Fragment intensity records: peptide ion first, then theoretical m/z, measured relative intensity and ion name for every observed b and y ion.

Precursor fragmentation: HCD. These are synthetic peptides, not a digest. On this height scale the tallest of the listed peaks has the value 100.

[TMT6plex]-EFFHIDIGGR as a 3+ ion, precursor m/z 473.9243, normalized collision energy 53
175.119 14 y1
232.140 2 y2
289.162 7 y3
359.213 100 b1
402.246 29 y4
506.281 45 b2
517.273 6 y5
630.357 3 y6
653.350 8 b3

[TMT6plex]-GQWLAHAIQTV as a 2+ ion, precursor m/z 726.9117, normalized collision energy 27
110.071 3 imm H
118.086 2 y1
219.134 2 y2
347.193 13 y3
415.250 2 b2
460.277 4 y4
461.758 32 b6²⁺
497.277 77 b7²⁺
531.314 3 y5
553.819 64 b8²⁺
601.330 3 b3
617.848 100 b9²⁺
668.373 43 y6
714.414 8 b4
739.410 3 y7
785.451 17 b5
922.510 13 b6
993.547 11 b7
1106.631 14 b8

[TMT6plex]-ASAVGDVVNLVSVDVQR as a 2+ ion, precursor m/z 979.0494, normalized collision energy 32
175.119 33 y1
301.207 42 b1
303.178 8 y2
388.239 33 b2
402.246 100 y3
459.276 58 b3
517.273 17 y4
558.345 58 b4
615.366 17 b5
703.373 33 y6
730.393 92 b6
802.442 17 y7
829.462 33 b7
915.526 8 y8
928.530 25 b8
1029.569 17 y9
1042.573 17 b9
1128.637 17 y10
1155.657 17 b10
1227.706 42 y11
1254.725 17 b11
1342.733 8 y12
1399.754 42 y13
1498.822 17 y14
1555.853 17 b14
1569.859 8 y15
1656.891 17 y16

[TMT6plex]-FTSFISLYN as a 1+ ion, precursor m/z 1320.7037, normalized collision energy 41
377.239 59 b1
478.286 55 b2
565.318 100 b3
712.387 55 b4
825.471 28 b5
912.503 11 b6

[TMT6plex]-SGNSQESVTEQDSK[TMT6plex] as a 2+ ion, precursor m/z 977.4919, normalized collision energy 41
317.202 18 b1
374.224 11 b2
376.276 23 y1
463.308 100 y2
488.267 21 b3
575.299 18 b4
578.335 16 y3
703.357 22 b5
706.393 17 y4
832.400 37 b6
835.436 12 y5
919.432 30 b7
936.484 22 y6
1018.500 14 b8
1035.552 5 y7
1119.548 6 b9
1122.584 6 y8
1248.591 5 b10
1251.627 6 y9
1491.676 3 b12

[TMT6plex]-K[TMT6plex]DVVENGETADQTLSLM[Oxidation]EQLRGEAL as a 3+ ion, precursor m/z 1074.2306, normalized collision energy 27
203.139 6 y2
351.731 25 b2²⁺
401.265 6 b3²⁺
450.800 12 b4²⁺
515.321 19 b5²⁺
545.304 25 y5
572.342 12 b6²⁺
600.853 12 b7²⁺
658.388 19 y6
665.374 44 b8²⁺
715.898 38 b9²⁺
751.417 38 b10²⁺
786.447 19 y7
808.930 100 b11²⁺
872.960 56 b12²⁺
915.489 38 y8
923.483 75 b13²⁺
980.025 56 b14²⁺
1023.541 31 b15²⁺
1062.525 38 y9
1080.083 6 b16²⁺
1143.677 6 b6
1153.601 6 b17²⁺
1175.609 19 y10
1262.641 44 y11
1329.741 6 b8
1375.725 19 y12
1476.773 6 y13